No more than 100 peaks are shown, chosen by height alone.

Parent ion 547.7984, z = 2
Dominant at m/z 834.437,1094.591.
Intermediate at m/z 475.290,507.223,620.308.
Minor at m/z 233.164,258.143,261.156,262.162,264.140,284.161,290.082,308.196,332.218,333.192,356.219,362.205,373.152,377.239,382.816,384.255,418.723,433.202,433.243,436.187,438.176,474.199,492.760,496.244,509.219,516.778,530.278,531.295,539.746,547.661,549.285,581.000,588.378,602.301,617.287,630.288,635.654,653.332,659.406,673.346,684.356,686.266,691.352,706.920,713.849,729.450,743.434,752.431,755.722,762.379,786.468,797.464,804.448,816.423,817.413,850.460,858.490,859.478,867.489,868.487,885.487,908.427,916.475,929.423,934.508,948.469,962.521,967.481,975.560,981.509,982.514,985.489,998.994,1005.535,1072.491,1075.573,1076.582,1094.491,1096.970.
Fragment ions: y3 (436.187); y4 (507.223); y5 (620.308); y6 (834.437); y7 (981.509); b2 (261.156); b3 (475.290); b4 (588.378); b5 (659.406); b7 (948.469); y2-18 (258.143); y5-18 (602.301); y6-18 (816.423); y6-17 (817.413); a2 (233.164); p (1094.591); int C[Carbamidomethyl]E (290.082); int FK[hydroxyisobutyryl] (362.205); int IAC[Carbamidomethyl]E (474.199); y7 M+1 (982.514)
Best match: LFK[hydroxyisobutyryl]IAC[Carbamidomethyl]EK
Conf.: 0.90
PTMs: hydroxyisobutyrylation on K3 and carbamidomethylation on C6
Calculated mass: 1093.5842 Da
Precursor mass error: -1.8 ppm
Protein: Carnitine O-palmitoyltransferase 1, liver isoform (Cpt1a, P97742)
Position in protein: 632-639
Residues whose order the peaks leave open: C6-E7

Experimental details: Sample origin: Mus musculus. Conditions of this sample: material: kidney. Peptides were generated by digestion with trypsin. Spectra from timsTOF Pro. Peaks come from MaxQuant's processed lists, in which most multiply charged fragments are given as 1+.